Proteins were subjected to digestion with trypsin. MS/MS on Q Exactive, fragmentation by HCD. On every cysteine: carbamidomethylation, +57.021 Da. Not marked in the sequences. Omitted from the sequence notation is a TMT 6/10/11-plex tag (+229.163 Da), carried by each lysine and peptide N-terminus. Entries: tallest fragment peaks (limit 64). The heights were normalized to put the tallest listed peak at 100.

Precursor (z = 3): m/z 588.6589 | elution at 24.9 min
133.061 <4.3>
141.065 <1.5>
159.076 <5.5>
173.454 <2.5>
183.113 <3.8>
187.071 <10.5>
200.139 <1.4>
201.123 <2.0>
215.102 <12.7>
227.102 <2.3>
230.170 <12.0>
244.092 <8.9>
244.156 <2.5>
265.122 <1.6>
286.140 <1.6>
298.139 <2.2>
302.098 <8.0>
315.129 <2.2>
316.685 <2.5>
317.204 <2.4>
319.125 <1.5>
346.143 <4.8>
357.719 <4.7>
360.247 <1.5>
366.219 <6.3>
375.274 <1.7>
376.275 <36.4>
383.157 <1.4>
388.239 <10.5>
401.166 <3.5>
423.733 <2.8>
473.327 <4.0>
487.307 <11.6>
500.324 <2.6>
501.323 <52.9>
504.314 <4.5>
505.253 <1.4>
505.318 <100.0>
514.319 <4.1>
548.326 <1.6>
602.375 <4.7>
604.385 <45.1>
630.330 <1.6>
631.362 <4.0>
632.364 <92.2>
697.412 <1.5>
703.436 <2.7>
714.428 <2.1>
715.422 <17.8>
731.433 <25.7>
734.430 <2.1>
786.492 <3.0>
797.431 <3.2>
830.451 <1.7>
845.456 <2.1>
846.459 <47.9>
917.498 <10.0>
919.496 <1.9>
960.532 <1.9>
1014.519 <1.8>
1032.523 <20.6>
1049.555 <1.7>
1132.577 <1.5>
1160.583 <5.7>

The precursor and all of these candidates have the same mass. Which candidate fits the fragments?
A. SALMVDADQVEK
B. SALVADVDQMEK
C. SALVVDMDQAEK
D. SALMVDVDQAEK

Option A.

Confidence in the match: near certain
Ion assignments:
ion	m/z
internal DA-CO	159.076
internal DA	187.071
internal VD	215.102
whole tag	230.170
internal DQ	244.092
y2-H2O^2	244.156
internal VDA	286.140
internal DAD	302.098
internal ADQ	315.129
b1	317.204
internal MVD	346.143
y4-H2O^2	357.719
a2	360.247
y1	376.275
b2	388.239
internal VDAD	401.166
a3	473.327
y2-H2O	487.307
b3	501.323
y2	505.318
y3	604.385
b4	632.364
a5	703.436
y4-H2O	714.428
y4-NH3	715.422
b5	731.433
y5-NH3	830.451
b6	846.459
b7	917.498
b8-H2O	1014.519
b8	1032.523
b9	1160.583